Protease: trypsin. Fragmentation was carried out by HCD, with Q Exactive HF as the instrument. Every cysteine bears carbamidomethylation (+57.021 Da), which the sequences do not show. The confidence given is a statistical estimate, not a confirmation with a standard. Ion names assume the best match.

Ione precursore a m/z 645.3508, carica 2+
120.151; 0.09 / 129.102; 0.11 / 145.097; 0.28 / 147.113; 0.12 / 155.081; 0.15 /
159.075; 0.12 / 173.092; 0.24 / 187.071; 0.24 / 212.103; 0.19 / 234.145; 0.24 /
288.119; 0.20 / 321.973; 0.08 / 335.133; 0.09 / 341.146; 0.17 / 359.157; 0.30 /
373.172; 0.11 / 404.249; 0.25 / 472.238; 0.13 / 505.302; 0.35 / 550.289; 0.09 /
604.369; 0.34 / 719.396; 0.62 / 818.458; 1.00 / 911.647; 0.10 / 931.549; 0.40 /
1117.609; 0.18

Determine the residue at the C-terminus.
It is lysine (K).

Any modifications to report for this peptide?
No reportable modification.

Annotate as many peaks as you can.
y1 +K = 147.113; y2 +S = 234.145; y4 +GI = 404.249; y5 +T = 505.302; y6 +V = 604.369; y7 +D = 719.396; y8 +V = 818.458; y9 +I = 931.549; y11 +GE = 1117.609; b2 +AT = 173.092; b4 +GE = 359.157; b5 +I = 472.238; y1-18 = 129.102; b2-18 = 155.081; b3-18 = 212.103; b4-18 = 341.146; a2 = 145.097; int TG = 159.075; int GE = 187.071; int TGE = 288.119; int DVTG = 373.172

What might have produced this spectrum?
ATGEIVDVTGISK - very high

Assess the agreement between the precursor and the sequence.
The mass error is -0.3 ppm, as the calculated m/z is 645.3510.